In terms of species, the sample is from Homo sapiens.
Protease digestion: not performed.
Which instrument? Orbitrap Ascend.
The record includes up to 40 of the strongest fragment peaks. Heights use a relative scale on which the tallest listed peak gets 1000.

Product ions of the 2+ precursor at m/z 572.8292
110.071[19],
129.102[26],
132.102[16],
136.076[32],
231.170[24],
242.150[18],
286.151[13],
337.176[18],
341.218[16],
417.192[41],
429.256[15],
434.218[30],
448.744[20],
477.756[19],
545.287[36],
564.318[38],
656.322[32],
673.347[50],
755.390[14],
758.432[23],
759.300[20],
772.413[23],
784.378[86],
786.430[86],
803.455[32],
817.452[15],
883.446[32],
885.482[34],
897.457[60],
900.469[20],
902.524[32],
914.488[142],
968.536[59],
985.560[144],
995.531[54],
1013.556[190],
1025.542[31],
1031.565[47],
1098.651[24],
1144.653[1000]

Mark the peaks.
132.102,y1+
231.170,y2+
286.151,b2+
417.192,b3+
545.287,b4+
673.347,b5+
337.176,b5++
786.430,b6+
914.488,b7+
1013.556,b8+
341.218,y3-H2O+
656.322,b5-NH3+
897.457,b7-NH3+
448.744,b7-H2O++
758.432,a6+
985.560,a8+
564.318,p-NH3++
1144.653,p+

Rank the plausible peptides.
{"REMKQLQVL": "99%"}

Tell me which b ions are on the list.
b2, b3, b4, b5, b6, b7 and b8.

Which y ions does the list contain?
y1 and y2.

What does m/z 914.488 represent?
m/z 914.488 is identified as b7+, representing the first 7 residues (REMKQLQ), charge 1+.